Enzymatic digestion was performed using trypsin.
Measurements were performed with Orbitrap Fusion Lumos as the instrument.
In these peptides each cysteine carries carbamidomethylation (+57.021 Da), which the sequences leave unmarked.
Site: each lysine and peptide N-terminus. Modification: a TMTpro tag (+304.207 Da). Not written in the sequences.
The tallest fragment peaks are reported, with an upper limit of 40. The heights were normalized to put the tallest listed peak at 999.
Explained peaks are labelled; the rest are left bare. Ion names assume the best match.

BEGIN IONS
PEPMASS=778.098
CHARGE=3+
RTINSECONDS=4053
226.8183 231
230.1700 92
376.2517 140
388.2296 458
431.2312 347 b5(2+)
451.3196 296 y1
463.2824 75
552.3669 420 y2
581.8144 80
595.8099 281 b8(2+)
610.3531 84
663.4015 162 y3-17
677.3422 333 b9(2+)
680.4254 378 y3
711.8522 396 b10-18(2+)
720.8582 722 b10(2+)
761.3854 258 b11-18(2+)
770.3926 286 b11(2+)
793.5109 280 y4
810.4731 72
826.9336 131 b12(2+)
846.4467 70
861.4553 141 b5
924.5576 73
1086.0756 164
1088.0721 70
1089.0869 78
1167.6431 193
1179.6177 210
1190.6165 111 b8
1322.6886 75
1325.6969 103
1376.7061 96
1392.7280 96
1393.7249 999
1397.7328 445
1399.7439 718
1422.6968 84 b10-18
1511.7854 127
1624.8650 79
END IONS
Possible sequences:
- RMPGDLSEYSVIQTK (prob. 0.99)
Mods: only the fixed ones
Explained intensity: 49%
Bond coverage: 8 of 14